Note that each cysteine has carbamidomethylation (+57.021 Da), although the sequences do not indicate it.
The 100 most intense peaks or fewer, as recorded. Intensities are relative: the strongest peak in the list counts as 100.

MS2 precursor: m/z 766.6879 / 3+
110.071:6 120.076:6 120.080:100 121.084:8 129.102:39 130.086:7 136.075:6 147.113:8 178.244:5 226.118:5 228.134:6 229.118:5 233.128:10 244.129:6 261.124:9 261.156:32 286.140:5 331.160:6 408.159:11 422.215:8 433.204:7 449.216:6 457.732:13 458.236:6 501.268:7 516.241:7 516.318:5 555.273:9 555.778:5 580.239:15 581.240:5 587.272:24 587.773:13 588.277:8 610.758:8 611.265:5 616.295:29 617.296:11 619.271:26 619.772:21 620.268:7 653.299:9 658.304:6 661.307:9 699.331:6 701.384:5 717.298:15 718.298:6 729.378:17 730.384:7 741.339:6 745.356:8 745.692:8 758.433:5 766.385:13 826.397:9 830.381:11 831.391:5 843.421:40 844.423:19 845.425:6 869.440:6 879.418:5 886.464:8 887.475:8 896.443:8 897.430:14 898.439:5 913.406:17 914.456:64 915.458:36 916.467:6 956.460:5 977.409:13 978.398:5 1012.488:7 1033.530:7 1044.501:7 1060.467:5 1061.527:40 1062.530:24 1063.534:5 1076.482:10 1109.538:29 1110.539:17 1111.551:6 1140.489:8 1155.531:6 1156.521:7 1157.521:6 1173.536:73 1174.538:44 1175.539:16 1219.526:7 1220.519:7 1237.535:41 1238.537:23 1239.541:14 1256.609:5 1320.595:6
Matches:
* KSDLGDLNAFPYM(+15.99)LHM(+15.99)GDNK (0.99)
Molecular formula: C99H152N26O33S2 | Precursor mass error: -1.6 ppm | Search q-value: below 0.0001 | Protein match: TerD domain-containing protein (CUB97_09260, A0A2M8MB32) | Position in protein: 64-83 | Species: Prevotella intermedia | Precursor neutral mass: 2297.042 Da
Identified fragments:
* 110.071 = H immonium
* 120.080 = F immonium
* 121.084 = F immonium isotope
* 129.102 = y_1-H2O+
* 130.086 = y_1-NH3+
* 136.075 = Y immonium
* 147.113 = y_1+
* 228.134 = internal LN
* 229.118 = internal DL
* 233.128 = internal PY-CO
* 244.129 = y_2-NH3+
* 261.124 = internal PY
* 261.156 = y_2+
* 286.140 = internal DLG
* 331.160 = b_3+
* 408.159 = internal PYM(+15.99)
* 422.215 = b_8++
* 433.204 = y_4+
* 449.216 = b_9-NH3++
* 457.732 = b_9++
* 458.236 = b_9++ isotope
* 501.268 = b_5+
* 516.241 = y_5-CH4SO+
* 580.239 = y_5+
* 581.240 = y_5+ isotope
* 587.272 = y_10-CH4SO++
* 587.773 = y_10-CH4SO++ isotope
* 588.277 = y_10-CH4SO++ 2nd isotope
* 610.758 = y_10-NH3++
* 611.265 = y_10-NH3++ isotope
* 616.295 = b_6+
* 617.296 = b_6+ isotope
* 619.271 = y_10++
* 619.772 = y_10++ isotope
* 620.268 = y_10++ 2nd isotope
* 653.299 = y_6-CH4SO+
* 658.304 = internal PYM(+15.99)LH
* 701.384 = a_7+
* 717.298 = y_6+
* 718.298 = y_6+ isotope
* 729.378 = b_7+
* 730.384 = b_7+ isotope
* 745.356 = precursor-CH4SO+++
* 745.692 = precursor-CH4SO+++ isotope
* 766.385 = y_7-CH4SO+
* 826.397 = b_8-NH3+
* 830.381 = y_7+
* 831.391 = y_7+ isotope
* 843.421 = b_8+
* 844.423 = b_8+ isotope
* 845.425 = b_8+ 2nd isotope
* 886.464 = a_9+
* 887.475 = a_9+ isotope
* 896.443 = b_9-H2O+
* 897.430 = b_9-NH3+
* 898.439 = b_9-NH3+ isotope
* 914.456 = b_9+
* 915.458 = b_9+ isotope
* 916.467 = b_9+ 2nd isotope
* 977.409 = y_8+
* 1033.530 = a_10+
* 1044.501 = b_10-NH3+
* 1061.527 = b_10+
* 1062.530 = b_10+ isotope
* 1063.534 = b_10+ 2nd isotope
* 1076.482 = b_19++
* 1140.489 = y_9+
* 1173.536 = y_10-CH4SO+
* 1174.538 = y_10-CH4SO+ isotope
* 1175.539 = y_10-CH4SO+ 2nd isotope
* 1219.526 = y_10-H2O+
* 1220.519 = y_10-H2O+ isotope
* 1237.535 = y_10+
* 1238.537 = y_10+ isotope
* 1239.541 = y_10+ 2nd isotope
* 1320.595 = y_11-CH4SO+

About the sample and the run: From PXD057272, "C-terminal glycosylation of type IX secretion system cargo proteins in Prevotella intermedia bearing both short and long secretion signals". Sample: Prevotella intermedia ATCC 25611 = DSM 20706. The sample: strain: ATCC 25611; medium: brain-heart infusion and tryptic soy broth with hemin, vitamin K and cysteine; time: 24 h growth. Digestion of the proteins employed trypsin. Recorded on Orbitrap Fusion Lumos.